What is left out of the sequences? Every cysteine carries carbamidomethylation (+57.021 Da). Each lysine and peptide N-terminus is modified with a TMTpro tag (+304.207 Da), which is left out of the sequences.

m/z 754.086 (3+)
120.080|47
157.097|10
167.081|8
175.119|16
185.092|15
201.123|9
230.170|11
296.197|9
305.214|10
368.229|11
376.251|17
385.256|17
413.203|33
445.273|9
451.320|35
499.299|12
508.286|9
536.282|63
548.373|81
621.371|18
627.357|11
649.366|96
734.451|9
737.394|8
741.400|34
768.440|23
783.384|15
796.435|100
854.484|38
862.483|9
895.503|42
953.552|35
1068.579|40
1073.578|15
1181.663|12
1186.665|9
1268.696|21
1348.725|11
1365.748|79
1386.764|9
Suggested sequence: ACLFVPSIDVLNQNPLR
Conf.: 0.99
Other candidates: none close
Modifications: only the fixed ones; Molecular formula: C95[13C]7H167N25[15N]2O28S; Theoretical neutral mass: 2259.2370 Da; Share of listed intensity explained: 79%; Backbone bonds with an ion: 15 of 16; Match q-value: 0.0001; Protein: Exostosin-2 (Ext2, P70428); Residues: 150-166; Neutral mass: 2259.236 Da
Labelled peaks: {"120.080": "imm. F", "157.097": "PS-CO internal", "167.081": "PS-H2O internal", "175.119": "y1", "185.092": "PS internal", "201.123": "SI internal", "305.214": "whole tag", "368.229": "y3-NH3", "376.251": "b1", "385.256": "y3", "413.203": "PSID internal", "499.299": "y4", "508.286": "a2", "536.282": "b2", "621.371": "a3", "627.357": "y5", "649.366": "b3", "741.400": "y6", "768.440": "a4", "796.435": "b4", "854.484": "y7", "895.503": "b5", "953.552": "y8", "1068.579": "y9", "1181.663": "y10", "1268.696": "y11", "1348.725": "y12-NH3", "1365.748": "y12"}

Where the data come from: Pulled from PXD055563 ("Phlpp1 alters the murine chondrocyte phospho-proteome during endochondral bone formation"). Sample from Mus musculus. Experimental condition: material: chondrocytes; extract: total protein (unenriched); fraction: 07. The protease here was trypsin. The instrument used was Orbitrap Fusion Lumos.